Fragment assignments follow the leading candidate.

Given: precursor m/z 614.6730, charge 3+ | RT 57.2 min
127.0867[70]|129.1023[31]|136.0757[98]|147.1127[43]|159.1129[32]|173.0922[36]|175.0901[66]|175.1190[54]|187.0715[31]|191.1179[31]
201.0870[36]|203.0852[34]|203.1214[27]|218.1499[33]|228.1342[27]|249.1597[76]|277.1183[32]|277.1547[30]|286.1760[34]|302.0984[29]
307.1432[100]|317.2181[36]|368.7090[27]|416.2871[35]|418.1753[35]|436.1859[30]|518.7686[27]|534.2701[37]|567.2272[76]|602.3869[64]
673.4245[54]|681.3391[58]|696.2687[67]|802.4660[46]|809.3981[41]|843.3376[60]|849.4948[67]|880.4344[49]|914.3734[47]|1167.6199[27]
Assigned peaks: y1 +R 175.1190, y4 +LMD 534.2701, y5 +F 681.3391, y6 +Q 809.3981, y7 +A 880.4344, b8++ 368.7090, b9 +L 849.4948
Putative peptide: GATGRPVPLLAQFLMDR - probable, 90%
Modified residues: none
Chemical formula: C82H136N24O22S
Theoretical neutral mass: 1840.9982 Da
Cleavages seen: 7 of 16
Protein: Probable cytosol aminopeptidase (pepA, Q0K7F5)
Location: 494-510
Probable second peptide in the scan: YIADDFAEAFEMEC[+57.0215]K, 3+, precursor 613.59. Ions: y1 147.1127, b2 277.1547, y2 307.1432, y3 436.1859, y4 567.2272, y5 696.2687, y6 843.3376, y7 914.3734

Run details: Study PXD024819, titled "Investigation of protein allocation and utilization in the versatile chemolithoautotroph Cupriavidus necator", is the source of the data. The sample was prepared from Cupriavidus necator H16. The digest was prepared with trypsin. Acquisition details: instrument Q Exactive HF, fragmentation HCD.